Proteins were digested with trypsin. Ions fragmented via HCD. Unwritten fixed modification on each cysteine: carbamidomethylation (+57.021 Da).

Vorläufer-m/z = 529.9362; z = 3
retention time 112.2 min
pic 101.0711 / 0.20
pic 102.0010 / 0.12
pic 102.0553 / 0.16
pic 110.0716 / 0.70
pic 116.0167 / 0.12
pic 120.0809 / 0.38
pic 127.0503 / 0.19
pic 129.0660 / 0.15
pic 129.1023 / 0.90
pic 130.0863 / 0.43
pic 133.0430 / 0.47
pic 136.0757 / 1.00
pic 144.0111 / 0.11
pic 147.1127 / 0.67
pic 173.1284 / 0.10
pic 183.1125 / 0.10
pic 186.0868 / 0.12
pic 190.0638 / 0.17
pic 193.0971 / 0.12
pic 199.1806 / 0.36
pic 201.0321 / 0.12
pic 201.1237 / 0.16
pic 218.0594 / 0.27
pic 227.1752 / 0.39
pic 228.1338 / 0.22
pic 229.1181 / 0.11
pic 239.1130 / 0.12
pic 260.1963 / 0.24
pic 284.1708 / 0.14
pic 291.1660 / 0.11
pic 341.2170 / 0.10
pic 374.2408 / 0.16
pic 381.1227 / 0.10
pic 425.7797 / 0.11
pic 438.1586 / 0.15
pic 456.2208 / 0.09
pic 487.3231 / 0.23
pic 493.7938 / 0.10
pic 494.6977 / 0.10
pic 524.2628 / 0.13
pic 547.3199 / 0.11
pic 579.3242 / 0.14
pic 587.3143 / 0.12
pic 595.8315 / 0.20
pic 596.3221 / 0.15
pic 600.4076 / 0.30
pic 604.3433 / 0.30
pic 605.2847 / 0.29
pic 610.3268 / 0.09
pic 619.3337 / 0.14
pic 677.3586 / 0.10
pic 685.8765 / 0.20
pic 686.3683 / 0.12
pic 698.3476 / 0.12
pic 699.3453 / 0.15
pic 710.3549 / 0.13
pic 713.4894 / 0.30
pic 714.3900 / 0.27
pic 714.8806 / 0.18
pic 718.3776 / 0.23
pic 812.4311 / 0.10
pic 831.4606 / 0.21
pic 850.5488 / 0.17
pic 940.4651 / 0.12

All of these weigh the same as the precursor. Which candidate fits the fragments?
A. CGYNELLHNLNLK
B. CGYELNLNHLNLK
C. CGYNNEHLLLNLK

C = CGYNNEHLLLNLK.

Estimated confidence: 99%
Labelled peaks:
immonium Y	136.08
y1-H2O	129.10
immonium H	110.07
y1	147.11
a1	133.04
y1-NH3	130.09
LL internal	227.18
LL-CO internal	199.18
y6	713.49
y10++	604.34
y5	600.41
b2	218.06
y12++	714.39
y2	260.20
y4	487.32
LN internal	228.13
y10-NH3++	595.83
y11++	685.88
a2	190.06
y7	850.55
immonium E	102.06
y3	374.24
b7++	438.16
precursor-NH3+++	524.26
y9++	547.32
y7++	425.78
b3	381.12
LLN internal	341.22
b8++	494.70
y11-NH3++	677.36